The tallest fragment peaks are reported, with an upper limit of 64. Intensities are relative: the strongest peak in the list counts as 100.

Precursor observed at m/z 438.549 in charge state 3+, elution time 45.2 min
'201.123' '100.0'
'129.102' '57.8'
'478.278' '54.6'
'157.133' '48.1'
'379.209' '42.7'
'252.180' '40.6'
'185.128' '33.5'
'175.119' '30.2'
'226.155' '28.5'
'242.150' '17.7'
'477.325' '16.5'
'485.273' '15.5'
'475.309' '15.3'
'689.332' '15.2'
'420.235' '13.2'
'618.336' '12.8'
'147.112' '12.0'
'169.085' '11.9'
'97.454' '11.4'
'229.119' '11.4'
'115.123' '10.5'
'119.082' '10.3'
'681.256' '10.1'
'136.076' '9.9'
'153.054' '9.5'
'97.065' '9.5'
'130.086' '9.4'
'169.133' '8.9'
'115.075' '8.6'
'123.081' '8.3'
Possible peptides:
1. KGVEAM(+15.99)GM(+15.99)VGFR (probable, 90%)
Formula: C55H92N16O17S2
Calculated mass: 1312.6268 Da
Explained intensity: 25%
Cleavages seen: 5 of 11
From protein: dihydroxy-acid dehydratase (CHLRE_03g206600v5, A8IX80)
Species: Chlamydomonas reinhardtii
Precursor neutral mass: 1312.625 Da
Peak assignments: y1 = 175.119, y3 = 379.209, y4 = 478.278, b5 = 485.273, b7 = 689.332, y6-CH4SO = 618.336

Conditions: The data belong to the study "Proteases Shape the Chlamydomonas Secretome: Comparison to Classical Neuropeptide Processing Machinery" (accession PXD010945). The sample under study is from Chlamydomonas reinhardtii. The sample: material: soluble secretome of mating gametes; extract: SDS-PAGE gel slice, tryptic digest. Protein cleavage by trypsin. Analysis was carried out on Orbitrap Fusion.